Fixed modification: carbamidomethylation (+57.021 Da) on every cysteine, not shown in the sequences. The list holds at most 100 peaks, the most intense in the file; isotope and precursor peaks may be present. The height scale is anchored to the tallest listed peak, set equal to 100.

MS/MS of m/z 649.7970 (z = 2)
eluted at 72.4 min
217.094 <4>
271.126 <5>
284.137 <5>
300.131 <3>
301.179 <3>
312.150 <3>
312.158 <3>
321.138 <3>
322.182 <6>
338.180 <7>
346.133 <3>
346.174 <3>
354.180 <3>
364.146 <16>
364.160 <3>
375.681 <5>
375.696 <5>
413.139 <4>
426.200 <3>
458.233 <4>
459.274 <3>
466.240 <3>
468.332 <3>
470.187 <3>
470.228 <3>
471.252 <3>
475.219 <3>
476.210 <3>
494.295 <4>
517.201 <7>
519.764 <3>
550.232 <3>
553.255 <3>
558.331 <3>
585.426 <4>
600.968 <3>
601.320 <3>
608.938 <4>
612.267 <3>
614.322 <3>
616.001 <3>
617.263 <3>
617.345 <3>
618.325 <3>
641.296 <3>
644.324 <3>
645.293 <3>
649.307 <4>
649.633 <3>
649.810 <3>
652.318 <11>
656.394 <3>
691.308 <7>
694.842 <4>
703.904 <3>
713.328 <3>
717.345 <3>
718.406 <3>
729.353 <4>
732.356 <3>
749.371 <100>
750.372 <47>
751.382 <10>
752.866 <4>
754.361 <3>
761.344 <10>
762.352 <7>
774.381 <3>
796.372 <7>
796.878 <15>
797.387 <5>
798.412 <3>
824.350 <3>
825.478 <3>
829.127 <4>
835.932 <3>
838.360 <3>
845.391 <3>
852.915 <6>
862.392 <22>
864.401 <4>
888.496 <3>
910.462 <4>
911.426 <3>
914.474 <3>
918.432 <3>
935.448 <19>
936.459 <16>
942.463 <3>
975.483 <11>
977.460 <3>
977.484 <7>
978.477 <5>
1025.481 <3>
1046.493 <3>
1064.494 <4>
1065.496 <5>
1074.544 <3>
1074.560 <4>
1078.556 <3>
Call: SFEWPWQYR (confident)
Mods: none
Elemental formula: C64H79N15O15
Mass error: -6.6 ppm
Matched intensity: 41%
Cleavages seen: 6 of 8
Taxon: Homo sapiens
Precursor neutral mass: 1297.579 Da
Termini: one end was not made by the enzyme
Peak assignments:
y2	338.180
y3	466.240
y4	652.318
y5	749.371
y6	935.448
y7	1064.494
b3	364.146
b4	550.232
y6-17	918.432
y7-18	1046.493
b2-18	217.094
y5 isotope	750.372
y5 2nd isotope	751.382
y6 isotope	936.459

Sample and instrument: Organism: Homo sapiens. Sample details: material: esophagogastric junction tissue. Protease for the digest: trypsin. Source instrument: autoflex.